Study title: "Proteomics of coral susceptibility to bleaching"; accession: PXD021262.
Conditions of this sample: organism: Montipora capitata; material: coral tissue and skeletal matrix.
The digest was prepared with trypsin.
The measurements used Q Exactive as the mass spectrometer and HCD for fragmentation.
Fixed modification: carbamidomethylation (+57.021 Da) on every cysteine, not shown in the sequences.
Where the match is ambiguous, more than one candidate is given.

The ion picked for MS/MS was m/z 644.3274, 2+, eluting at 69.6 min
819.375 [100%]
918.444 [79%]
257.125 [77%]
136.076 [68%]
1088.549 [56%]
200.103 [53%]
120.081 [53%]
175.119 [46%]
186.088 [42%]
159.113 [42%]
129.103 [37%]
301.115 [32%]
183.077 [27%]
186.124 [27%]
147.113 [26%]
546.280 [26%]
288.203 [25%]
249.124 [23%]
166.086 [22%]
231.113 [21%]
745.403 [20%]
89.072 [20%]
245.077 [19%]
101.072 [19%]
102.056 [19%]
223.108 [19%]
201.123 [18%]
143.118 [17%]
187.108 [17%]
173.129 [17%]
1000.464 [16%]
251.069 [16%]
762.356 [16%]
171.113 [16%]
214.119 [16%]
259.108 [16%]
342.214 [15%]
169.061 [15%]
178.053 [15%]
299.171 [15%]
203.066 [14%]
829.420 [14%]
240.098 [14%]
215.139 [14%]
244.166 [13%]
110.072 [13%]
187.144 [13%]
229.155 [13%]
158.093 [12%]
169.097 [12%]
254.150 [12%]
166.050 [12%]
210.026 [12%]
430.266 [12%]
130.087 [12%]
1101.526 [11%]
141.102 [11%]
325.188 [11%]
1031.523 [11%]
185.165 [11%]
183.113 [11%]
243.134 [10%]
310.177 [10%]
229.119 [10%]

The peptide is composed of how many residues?
Peptide length = 13 residues.

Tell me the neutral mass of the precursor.
1286.640 Da, where the mass equals 2 times (m/z − 1.00728).

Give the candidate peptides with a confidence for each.
1. AQGLVGSEGAWGR (confident, 99%)

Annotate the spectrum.
y8 at 819.38 | y9 at 918.44 | b3 at 257.13 | y11 at 1088.55 | b2 at 200.10 | y1 at 175.12 | b2-NH3 at 183.08 | y5 at 546.28 | Q immonium at 101.07 | E immonium at 102.06 | y7 at 762.36 | int QGL at 299.17 | b3-NH3 at 240.10 | y1-NH3 at 158.09 | y10 at 1031.52

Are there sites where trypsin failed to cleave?
No missed cleavages.

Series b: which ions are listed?
b2 and b3.

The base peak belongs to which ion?
At m/z 819.375: y8, corresponding to the last 8 residues (GSEGAWGR), charge 1+.

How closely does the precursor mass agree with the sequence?
The error is +2.7 ppm relative to the theoretical m/z of 644.3257.